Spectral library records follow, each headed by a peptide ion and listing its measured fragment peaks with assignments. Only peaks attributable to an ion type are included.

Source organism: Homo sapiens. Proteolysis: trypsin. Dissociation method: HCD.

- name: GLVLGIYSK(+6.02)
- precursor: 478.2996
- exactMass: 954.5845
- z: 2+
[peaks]
(686.418 1000) y6
(143.118 996) a2
(573.334 944) y5
(171.113 633) b2
(785.487 528) y7
(270.181 491) b3
(403.229 418) y3
(240.165 293) y2
(185.165 256) int(LV-CO)
(136.076 156) immonium Y
(213.160 114) int(LV)
(284.197 111) int(LGI)
(153.133 101) y1
(516.315 83) y4
(135.123 58) y1-H2O
(355.270 57) a4
(334.176 55) int(GIY)
(222.154 54) y2-H2O
(383.266 53) b4
(421.209 51) int(GIYS)
(385.217 39) y3-H2O
(668.405 38) y6-H2O
(251.102 34) int(YS)
(136.106 29) y1-NH3
(447.260 26) int(LGIY)
(555.323 26) y5-H2O
(343.713 20) y6++
(223.108 20) int(YS-CO)
(469.296 19) precursor-H2O++
(249.158 15) int(IY-CO)
(767.477 12) y7-H2O
(364.185 12) int(IYS)
(393.246 12) y7++
(277.155 10) int(IY)
$$$$
Posterior probability: 0.99